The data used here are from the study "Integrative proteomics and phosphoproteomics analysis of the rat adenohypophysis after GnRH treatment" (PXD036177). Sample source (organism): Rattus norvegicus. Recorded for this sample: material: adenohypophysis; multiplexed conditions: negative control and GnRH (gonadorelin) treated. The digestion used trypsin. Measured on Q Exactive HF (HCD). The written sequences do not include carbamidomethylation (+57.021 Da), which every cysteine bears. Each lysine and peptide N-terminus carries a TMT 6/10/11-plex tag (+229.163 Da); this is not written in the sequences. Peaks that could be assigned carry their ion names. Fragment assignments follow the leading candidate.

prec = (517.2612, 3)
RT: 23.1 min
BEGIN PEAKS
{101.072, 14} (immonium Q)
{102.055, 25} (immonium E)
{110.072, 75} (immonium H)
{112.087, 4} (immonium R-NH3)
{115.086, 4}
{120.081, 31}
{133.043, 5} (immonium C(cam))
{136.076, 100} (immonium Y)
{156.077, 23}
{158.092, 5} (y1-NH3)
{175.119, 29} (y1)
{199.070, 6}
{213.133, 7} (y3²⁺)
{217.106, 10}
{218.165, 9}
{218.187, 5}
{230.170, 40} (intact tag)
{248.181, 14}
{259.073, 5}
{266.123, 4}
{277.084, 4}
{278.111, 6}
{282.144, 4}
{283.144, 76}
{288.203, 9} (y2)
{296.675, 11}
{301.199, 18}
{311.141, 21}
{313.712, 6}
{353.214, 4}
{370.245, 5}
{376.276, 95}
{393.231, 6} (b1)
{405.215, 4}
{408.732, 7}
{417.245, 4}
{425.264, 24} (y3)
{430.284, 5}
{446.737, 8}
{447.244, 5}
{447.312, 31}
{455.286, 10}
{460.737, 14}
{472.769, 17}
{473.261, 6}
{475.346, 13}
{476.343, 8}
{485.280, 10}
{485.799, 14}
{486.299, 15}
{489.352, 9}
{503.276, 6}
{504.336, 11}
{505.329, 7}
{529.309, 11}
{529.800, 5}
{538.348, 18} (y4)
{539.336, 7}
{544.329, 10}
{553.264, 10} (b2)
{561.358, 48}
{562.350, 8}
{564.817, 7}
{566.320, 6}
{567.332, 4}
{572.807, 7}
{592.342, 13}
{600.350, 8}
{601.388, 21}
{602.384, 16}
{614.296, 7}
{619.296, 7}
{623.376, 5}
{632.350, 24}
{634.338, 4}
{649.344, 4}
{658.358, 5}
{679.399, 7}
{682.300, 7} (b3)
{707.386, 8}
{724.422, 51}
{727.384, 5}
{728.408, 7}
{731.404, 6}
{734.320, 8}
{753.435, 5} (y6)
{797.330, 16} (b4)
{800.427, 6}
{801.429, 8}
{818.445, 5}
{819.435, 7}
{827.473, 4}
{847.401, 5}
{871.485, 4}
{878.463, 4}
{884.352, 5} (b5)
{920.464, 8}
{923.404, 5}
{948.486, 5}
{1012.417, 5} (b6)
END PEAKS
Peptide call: YCEDSQIHLR
P(correct): 0.99
Other contenders: nothing close
Modified residues: only the fixed ones
Molecular formula: C63[13C]4H105N18[15N]O21S
Theoretical neutral mass: 1548.7558 Da
Bonds covered: 9 of 9
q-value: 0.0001
Precursor neutral mass: 1548.762 Da
Order not fixed by the main ion series: none